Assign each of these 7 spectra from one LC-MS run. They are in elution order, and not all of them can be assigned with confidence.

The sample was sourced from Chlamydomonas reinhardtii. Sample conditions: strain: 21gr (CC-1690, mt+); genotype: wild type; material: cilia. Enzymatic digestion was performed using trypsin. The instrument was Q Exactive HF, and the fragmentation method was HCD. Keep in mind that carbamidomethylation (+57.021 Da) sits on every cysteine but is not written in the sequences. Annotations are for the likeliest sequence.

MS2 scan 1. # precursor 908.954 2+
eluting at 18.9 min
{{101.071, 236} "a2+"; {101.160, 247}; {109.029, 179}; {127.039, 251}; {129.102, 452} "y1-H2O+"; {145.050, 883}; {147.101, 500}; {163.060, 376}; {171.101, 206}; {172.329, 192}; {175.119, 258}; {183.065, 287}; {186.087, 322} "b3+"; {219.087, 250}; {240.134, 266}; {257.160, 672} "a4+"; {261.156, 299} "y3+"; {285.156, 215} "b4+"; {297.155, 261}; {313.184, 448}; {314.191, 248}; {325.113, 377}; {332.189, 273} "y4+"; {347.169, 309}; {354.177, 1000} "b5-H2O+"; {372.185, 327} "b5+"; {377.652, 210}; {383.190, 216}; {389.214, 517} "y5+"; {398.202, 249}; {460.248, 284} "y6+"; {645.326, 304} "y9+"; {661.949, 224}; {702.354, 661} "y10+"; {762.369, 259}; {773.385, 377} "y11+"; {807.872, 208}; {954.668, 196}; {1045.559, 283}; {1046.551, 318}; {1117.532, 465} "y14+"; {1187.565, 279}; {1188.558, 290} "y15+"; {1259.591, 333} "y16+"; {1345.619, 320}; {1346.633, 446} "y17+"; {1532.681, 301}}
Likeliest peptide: AGGVSVSAAN[+0.9840]TQAGGGAAGAGGK
Conf.: 65%
Close rivals: AGGVSVSAANTQ[+0.9840]AGGGAAGAGGK - 15%; AGGVSVSAANTQAGGGAAGAGGK selected as M+1 - 10%

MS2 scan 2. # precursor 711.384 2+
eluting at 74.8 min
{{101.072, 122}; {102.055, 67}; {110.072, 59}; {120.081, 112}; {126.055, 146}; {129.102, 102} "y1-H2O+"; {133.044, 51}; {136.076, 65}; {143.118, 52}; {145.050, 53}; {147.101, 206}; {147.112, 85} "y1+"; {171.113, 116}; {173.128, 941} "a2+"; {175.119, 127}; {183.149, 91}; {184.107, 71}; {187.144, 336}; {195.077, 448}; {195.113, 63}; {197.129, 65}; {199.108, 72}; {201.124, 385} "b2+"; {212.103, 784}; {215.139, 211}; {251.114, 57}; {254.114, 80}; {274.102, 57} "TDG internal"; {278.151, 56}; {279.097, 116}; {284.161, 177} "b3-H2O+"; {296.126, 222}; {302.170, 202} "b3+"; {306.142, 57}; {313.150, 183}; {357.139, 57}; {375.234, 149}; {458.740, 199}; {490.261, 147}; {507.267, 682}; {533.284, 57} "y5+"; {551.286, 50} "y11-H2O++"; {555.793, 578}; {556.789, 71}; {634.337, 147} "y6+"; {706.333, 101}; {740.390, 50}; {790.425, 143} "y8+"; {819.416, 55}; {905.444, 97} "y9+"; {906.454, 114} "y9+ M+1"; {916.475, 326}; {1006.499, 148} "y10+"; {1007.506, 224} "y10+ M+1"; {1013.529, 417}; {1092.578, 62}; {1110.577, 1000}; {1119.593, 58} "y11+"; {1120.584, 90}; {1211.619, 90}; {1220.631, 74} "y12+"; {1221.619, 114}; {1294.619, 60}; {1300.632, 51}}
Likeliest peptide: TVTLTDGVTGDTIK selected as M+1
Conf.: 99%
Mods: none; Molecular formula: C60H105N15O24; Calculated monoisotopic mass: 1419.7457 Da; Share of listed intensity explained: 27%

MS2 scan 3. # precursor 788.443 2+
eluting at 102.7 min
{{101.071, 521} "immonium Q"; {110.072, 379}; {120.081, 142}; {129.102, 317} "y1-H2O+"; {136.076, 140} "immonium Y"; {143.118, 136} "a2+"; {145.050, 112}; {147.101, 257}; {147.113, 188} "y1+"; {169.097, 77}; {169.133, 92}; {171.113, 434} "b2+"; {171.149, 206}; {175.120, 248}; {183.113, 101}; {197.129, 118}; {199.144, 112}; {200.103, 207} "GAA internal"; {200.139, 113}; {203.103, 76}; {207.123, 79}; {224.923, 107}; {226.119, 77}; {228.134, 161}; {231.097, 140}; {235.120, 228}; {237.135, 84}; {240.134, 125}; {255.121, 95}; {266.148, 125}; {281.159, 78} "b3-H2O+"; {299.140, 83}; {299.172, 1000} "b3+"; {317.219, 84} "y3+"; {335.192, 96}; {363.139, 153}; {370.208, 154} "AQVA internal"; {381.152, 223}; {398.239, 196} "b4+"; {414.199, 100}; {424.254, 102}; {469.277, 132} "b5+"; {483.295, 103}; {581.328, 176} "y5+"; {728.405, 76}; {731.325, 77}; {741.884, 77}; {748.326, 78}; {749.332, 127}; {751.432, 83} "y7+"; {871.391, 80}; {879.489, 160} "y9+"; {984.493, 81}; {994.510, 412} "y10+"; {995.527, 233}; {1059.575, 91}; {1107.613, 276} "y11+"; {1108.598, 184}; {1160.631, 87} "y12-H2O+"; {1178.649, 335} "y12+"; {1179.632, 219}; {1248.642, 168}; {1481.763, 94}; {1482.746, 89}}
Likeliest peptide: VAQVALN[+0.9840]GAAVTYAVK
Conf.: 99%
Mods: deamidation on N7; Molecular formula: C71H118N18O22; Calculated monoisotopic mass: 1574.8668 Da; Share of listed intensity explained: 47%

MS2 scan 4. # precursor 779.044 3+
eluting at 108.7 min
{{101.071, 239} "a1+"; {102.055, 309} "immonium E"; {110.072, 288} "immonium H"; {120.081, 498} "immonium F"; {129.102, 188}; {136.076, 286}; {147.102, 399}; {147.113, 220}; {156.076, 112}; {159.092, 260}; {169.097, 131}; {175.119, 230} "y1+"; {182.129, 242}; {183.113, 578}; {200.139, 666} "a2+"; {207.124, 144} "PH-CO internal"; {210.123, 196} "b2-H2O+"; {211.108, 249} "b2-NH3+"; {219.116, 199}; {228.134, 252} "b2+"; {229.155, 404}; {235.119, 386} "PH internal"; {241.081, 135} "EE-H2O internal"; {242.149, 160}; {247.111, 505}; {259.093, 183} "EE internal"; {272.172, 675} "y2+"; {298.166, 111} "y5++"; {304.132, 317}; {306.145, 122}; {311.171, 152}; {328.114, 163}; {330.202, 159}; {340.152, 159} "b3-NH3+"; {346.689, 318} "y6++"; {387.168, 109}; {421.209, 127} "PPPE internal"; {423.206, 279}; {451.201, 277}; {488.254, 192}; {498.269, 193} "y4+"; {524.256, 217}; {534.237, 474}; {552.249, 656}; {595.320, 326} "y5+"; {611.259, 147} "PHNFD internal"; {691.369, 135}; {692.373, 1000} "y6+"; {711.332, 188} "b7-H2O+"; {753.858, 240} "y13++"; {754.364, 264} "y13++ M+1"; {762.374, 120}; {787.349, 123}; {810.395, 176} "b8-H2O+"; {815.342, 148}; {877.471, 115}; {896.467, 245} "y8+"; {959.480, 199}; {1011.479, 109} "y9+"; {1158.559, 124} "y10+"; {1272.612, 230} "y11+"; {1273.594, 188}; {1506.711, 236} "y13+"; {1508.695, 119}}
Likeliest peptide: QVEESVGVPHNFDGFPPPEPR selected as M+1
Conf.: 99%
Mods: none; Molecular formula: C105H152N28O33; Calculated monoisotopic mass: 2333.1077 Da; Share of listed intensity explained: 52%

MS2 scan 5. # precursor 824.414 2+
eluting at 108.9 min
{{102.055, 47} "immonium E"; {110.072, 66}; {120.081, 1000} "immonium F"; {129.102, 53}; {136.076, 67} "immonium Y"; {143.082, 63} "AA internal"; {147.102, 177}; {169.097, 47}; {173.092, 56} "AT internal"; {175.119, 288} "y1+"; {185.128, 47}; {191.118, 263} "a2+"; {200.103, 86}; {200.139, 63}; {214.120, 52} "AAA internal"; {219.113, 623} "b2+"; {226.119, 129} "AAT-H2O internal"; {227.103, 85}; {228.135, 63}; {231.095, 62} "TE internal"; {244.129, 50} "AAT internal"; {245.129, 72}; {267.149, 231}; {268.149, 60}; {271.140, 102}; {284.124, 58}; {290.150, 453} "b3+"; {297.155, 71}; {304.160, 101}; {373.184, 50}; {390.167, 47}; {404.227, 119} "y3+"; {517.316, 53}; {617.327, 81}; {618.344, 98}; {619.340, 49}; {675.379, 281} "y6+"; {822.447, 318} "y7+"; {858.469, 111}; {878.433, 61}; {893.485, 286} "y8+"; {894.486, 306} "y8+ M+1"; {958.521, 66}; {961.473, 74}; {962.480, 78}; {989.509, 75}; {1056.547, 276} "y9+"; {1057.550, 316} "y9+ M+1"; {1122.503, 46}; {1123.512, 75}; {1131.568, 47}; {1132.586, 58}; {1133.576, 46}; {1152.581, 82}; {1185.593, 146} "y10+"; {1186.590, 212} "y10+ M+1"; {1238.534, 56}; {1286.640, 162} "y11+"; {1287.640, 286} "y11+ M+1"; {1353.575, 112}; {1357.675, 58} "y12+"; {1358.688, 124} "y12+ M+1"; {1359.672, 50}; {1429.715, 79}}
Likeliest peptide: FAAATEYAFGTITQR selected as M+1
Conf.: 99%
Mods: none; Molecular formula: C75H111N19O23; Calculated monoisotopic mass: 1645.8100 Da; Share of listed intensity explained: 68%

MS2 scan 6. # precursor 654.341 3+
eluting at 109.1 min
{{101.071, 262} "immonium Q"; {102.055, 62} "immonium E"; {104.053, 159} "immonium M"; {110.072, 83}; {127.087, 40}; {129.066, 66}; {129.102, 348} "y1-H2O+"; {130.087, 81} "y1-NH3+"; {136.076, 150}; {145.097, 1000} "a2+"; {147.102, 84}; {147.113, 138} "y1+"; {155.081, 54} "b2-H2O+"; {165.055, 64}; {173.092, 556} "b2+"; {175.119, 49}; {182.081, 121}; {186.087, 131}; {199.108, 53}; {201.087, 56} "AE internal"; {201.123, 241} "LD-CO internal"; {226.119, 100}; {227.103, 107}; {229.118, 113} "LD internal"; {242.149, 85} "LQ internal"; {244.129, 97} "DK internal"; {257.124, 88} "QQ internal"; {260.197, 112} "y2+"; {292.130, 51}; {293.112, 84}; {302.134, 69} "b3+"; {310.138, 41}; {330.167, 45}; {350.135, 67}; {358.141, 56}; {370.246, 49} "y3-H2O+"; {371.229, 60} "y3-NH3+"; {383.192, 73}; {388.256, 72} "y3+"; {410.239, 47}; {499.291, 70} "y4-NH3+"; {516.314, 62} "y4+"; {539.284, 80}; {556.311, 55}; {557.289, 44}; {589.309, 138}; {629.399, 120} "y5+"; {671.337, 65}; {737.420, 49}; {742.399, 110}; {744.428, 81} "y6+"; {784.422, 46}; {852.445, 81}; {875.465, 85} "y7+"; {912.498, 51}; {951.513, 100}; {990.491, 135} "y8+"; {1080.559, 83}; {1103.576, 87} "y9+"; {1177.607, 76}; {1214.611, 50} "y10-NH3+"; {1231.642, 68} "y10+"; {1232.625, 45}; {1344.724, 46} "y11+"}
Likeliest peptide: TAEADKLQLDMDIQQLK selected as M+1
Conf.: 99%
Mods: none; Molecular formula: C83H142N22O30S; Calculated monoisotopic mass: 1958.9983 Da; Share of listed intensity explained: 64%

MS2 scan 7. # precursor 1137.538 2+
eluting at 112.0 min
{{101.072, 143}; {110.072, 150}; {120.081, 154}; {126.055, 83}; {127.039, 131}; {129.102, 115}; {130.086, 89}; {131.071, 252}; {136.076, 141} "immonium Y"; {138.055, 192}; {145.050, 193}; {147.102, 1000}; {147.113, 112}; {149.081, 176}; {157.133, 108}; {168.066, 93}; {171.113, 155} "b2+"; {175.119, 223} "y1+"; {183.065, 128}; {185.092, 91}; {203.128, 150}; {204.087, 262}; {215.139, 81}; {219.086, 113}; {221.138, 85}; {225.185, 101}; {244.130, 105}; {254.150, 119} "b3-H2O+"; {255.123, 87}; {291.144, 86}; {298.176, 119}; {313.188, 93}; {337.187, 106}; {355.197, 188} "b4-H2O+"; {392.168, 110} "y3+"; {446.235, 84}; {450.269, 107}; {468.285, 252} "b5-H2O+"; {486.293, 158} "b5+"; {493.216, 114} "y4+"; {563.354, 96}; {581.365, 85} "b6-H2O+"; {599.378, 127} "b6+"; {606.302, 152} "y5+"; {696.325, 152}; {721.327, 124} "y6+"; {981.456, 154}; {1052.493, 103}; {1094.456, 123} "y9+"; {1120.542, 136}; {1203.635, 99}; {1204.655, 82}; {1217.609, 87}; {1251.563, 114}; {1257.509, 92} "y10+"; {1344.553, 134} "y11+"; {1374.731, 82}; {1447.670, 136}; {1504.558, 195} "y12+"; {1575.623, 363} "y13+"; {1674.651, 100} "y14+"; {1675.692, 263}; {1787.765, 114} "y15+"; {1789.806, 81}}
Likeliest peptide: AVTTLLVACSYEQ[+0.9840]DDLTGCR selected as M+1
Conf.: 90%
Mods: deamidation on Q13; Molecular formula: C94H153N25O36S2; Calculated monoisotopic mass: 2272.0351 Da; Share of listed intensity explained: 33%